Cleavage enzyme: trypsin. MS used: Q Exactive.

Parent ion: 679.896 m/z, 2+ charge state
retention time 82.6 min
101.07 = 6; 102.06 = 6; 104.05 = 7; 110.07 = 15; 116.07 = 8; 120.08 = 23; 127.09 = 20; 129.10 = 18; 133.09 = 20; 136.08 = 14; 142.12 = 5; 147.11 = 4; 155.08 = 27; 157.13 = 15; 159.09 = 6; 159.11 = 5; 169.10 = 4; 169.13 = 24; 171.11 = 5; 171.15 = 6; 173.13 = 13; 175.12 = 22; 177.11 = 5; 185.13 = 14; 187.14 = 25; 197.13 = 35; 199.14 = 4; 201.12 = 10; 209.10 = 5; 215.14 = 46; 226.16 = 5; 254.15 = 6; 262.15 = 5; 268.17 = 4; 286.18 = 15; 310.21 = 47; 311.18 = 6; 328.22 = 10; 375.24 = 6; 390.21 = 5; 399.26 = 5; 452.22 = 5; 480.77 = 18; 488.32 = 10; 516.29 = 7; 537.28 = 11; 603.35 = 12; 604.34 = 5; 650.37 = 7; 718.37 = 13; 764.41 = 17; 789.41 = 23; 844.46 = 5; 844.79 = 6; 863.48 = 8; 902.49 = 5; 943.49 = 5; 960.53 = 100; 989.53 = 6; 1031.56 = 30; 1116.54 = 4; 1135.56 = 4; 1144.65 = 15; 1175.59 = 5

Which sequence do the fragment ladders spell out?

For the precursor at m/z 679.896 in charge state 2+, the neutral mass is 1357.777 Da.

y ions: C-terminus first, starting mass water plus a proton (19.018):
y1 175.12: +156.10 = R
y2 262.15: +87.03 = S
y 390.21: +128.06 = a gap that could be Q, or A + G
y 537.28: +147.07 = F
y 650.37: +113.09 = L/I
y 764.41: +114.04 = N
y 863.48: +99.07 = V
y 960.53: +97.05 = P
y 1031.56: +71.03 = A
y 1144.65: +113.09 = L/I
From the last y ion up to MH+: 214.13 = a gap that could be L/I + T

b series, read from the N-terminus, starting from a proton (1.007):
b2 215.14: +214.13 = a gap that could be L/I + T
b3 328.22: +113.08 = L/I
b4 399.26: +71.04 = A

What the steps support is [214.13 Da]LAPVNLF[128.06 Da]SR; they leave the rest open. L = Leu or Ile.

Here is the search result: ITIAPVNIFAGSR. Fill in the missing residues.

214.13 = IT (calculated 214.132)
128.06 = AG (calculated 128.059)
The whole peptide comes to 1357.772 Da, against 1357.777 measured.

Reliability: very strong, 99%
Peak labels: 120.08: F immonium | 157.13: IA-28 internal | 169.10: AP internal | 175.12: y1 | 185.13: IA internal | 187.14: a2 | 197.13: b2-18 | 215.14: b2 | 262.15: y2 | 268.17: APV internal | 286.18: TIA internal | 310.21: b3-18 | 328.22: b3 | 390.21: y4 | 399.26: b4 | 480.77: y9^2 | 516.29: y10^2 | 537.28: y5 | 650.37: y6 | 764.41: y7 | 863.48: y8 | 943.49: y9-17 | 960.53: y9 | 1031.56: y10 | 1144.65: y11
Apparently also in the isolation window: GPVSQAHALGESLADDLLSR (3+, m/z 679.35): 155.08: b2 | 254.15: b3 | 375.24: y3 | 488.32: y4 | 603.35: y5 | 718.37: y6 | 789.41: y7 | 902.49: y8 | 989.53: y9 | 1175.59: y11